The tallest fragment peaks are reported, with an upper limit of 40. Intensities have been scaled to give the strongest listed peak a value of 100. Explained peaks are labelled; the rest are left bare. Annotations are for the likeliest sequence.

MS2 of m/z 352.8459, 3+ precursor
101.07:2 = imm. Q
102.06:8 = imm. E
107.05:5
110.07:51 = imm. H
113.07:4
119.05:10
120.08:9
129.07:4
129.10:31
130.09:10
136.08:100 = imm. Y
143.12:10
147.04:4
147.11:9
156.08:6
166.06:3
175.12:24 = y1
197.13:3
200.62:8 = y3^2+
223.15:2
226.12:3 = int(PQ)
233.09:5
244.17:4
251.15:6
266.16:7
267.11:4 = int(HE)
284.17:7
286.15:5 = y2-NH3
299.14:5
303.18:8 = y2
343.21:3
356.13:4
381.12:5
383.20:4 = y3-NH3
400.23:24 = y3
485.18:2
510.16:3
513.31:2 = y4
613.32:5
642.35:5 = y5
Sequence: NYHEIPQR (very strong)
Modifications: none
Theoretical neutral mass: 1055.5148 Da
Intensity explained: 60%
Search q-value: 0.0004
From protein: Gamma interferon inducible lysosomal thiol reductase (NCU06997, Q7SAF3)
Order not shown by the fragments: N1-H3

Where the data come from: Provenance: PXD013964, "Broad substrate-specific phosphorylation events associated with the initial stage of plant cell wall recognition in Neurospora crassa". The sample originates from Neurospora crassa. Recorded for this sample: strain: FGSC 2489; genotype: wild type; medium: Vogel's salts, pre-grown on 2% sucrose; treatment: glucomannodextrins; dose: 2 mM; time: 2 minute. Enzyme used for proteolysis: trypsin. Acquired on Q Exactive.